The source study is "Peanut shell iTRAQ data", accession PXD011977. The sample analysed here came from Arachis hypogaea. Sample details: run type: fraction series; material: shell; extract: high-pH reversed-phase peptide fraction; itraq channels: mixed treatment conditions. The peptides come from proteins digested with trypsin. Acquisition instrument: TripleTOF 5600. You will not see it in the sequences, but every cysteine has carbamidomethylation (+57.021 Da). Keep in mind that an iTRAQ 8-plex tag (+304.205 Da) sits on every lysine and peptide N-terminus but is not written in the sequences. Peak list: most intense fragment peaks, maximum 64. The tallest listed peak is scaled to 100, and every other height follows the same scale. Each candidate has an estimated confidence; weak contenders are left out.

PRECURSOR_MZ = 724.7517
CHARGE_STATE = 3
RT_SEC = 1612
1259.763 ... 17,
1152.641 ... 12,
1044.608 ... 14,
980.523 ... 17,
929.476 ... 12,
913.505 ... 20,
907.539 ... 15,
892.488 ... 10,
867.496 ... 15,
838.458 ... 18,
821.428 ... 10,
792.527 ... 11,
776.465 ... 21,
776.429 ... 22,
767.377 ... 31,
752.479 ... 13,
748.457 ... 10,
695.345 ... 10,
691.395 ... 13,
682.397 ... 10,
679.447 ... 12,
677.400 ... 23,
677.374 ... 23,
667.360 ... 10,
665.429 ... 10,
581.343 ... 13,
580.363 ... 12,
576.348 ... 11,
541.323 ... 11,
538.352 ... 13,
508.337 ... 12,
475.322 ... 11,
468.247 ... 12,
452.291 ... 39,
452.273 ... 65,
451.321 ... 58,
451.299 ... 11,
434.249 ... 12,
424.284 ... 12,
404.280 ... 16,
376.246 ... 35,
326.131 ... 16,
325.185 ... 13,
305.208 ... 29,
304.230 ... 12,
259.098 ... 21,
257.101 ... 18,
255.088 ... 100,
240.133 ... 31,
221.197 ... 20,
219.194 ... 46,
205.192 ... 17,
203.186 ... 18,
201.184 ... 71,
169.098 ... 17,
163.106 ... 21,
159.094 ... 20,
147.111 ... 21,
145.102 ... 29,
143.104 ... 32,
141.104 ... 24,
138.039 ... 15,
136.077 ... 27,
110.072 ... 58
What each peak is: y1 +K = 451.321, y2 +E = 580.363, y4 +LV = 792.527, y5 +D = 907.539, y9 = 1259.763, y11^2 +VH = 748.457, b1 +F = 452.273, b3 +PQ = 677.400, b4 +V = 776.465, b5 +H = 913.505, b8 +PAA = 1152.641, a1 = 424.284, int. PAAID = 468.247, H immonium = 110.072
Ranked matches:
- FPQVHPAAIDLVEK (99%)
Molecular formula: C87[13C]14H162N24[15N]2O26 | Share of listed intensity explained: 25% | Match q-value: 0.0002 | Residues the ladder does not order: P2-Q3, P6-A8, L11-V12